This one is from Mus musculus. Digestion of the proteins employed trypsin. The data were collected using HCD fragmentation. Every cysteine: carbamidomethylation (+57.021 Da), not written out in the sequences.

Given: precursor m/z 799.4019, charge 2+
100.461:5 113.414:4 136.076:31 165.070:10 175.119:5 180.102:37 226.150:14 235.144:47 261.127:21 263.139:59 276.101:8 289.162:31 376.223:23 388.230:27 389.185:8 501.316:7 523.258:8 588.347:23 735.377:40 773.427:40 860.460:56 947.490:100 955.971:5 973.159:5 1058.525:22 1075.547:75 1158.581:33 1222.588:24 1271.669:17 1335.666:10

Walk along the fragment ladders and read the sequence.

Precursor m/z 799.4019 at 2+ works out to 1596.789 Da neutral mass.

y fragments, read from the C-terminus, starting with one water and one proton (19.018):
y1 175.119: +156.101 = R
y2 289.162: +114.043 = N
y3 388.230: +99.068 = V
y4 501.316: +113.086 = L/I
y5 588.347: +87.031 = S
y7 773.427: +185.080 = possibly A + N, or G + Q
y8 860.460: +87.033 = S
y9 947.490: +87.030 = S
y10 1075.547: +128.057 = Q
y11 1222.588: +147.041 = M(+15.99)
y12 1335.666: +113.078 = L/I
Delta mass, final y ion to intact peptide (MH+): 262.13 = possibly V + Y

b ions: N-terminus first, starting mass one proton (1.007):
b2 263.139: +262.132 = possibly V + Y
b3 376.223: +113.084 = L/I
b4 523.258: +147.035 = M(+15.99)

Partial sequence: <gap 262.132>LM[Oxidation]QSS<gap 185.080>SLVNR. Read L as L or I.

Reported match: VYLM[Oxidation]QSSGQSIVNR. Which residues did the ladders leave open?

262.132: VY, 262.132 by calculation
185.080: GQ, 185.080 by calculation
Whole peptide: calculated 1596.793 Da, measured 1596.789.

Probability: 99%
Ions assigned:
| m/z | ion |
|---|---|
| 136.076 | imm(Y) |
| 175.119 | y1 |
| 235.144 | a2 |
| 261.127 | internal LM[Oxidation] |
| 263.139 | b2 |
| 276.101 | internal M[Oxidation]Q |
| 289.162 | y2 |
| 376.223 | b3 |
| 388.230 | y3 |
| 389.185 | internal LM[Oxidation]Q |
| 501.316 | y4 |
| 523.258 | b4 |
| 588.347 | y5 |
| 773.427 | y7 |
| 860.460 | y8 |
| 947.490 | y9 |
| 1058.525 | y10-NH3 |
| 1075.547 | y10 |
| 1158.581 | y11-CH4SO |
| 1222.588 | y11 |
| 1271.669 | y12-CH4SO |
| 1335.666 | y12 |